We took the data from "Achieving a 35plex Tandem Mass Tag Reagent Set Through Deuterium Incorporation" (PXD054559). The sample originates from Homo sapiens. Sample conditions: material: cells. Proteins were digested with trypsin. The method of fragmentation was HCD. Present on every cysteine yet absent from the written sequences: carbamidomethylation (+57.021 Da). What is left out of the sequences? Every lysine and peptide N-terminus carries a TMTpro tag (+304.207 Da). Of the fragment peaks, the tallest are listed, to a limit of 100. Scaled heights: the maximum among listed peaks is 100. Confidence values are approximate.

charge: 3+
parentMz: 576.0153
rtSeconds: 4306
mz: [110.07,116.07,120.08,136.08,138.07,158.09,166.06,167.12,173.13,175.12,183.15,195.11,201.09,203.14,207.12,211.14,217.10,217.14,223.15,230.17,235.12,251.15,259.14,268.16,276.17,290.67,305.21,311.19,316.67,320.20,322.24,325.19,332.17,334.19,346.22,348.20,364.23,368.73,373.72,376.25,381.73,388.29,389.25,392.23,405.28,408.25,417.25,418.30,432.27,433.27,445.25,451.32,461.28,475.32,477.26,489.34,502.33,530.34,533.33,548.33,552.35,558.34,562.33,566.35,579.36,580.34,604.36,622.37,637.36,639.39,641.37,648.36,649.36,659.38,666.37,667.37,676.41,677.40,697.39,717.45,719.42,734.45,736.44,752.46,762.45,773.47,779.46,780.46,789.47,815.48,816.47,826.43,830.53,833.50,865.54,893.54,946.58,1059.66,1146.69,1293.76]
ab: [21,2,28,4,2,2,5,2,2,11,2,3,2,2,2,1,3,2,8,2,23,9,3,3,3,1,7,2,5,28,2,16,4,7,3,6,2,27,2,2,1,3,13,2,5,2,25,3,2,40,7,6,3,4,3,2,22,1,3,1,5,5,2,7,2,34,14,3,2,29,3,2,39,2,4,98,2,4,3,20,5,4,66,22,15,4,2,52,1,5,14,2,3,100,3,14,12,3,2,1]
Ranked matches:
- QFSILPPHILTR - secure
Calculated monoisotopic mass: 1725.0262 Da | Mass error: -1.2 ppm | Matched intensity: 83% | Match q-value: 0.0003 | Precursor neutral mass: 1725.024 Da | Residues the ladder does not order: none
Annotation: 833.50 y7, 667.37 b3, 736.44 y6, 780.46 b4, 433.27 b1, 649.36 b3-H2O, 580.34 b2, 639.39 y5, 120.08 Imm-F, 320.20 y5²⁺, 368.73 y6²⁺, 417.25 y7²⁺, 235.12 internal-PH, 752.46 a4, 502.33 y4, 110.07 Imm-H, 762.45 b4-H2O, 816.47 y7-NH3, 893.54 b5, 389.25 y3, 946.58 y8, 175.12 y1, 251.15 internal-HI, 223.15 internal-HI-CO, 305.21 tag ion, 445.25 internal-LPPH, 348.20 internal-PHI, 558.34 internal-PPHIL, 719.42 y6-NH3, 815.48 y7-H2O, 405.28 a1, 552.35 a2, 332.17 internal-PPH, 195.11 internal-PP, 622.37 y5-NH3, 1059.66 y9, 276.17 y2, 461.28 internal-PHIL, 865.54 a5, 259.14 y2-NH3, 207.12 internal-PH-CO, 659.38 internal-PPHILT, 1146.69 y10, 158.09 y1-NH3, 183.15 internal-LP-CO, 562.33 b2-H2O, 408.25 y7-H2O²⁺, 364.23 internal-HIL, 167.12 internal-PP-CO, 1293.76 y11, 530.34 y9²⁺, 211.14 internal-LP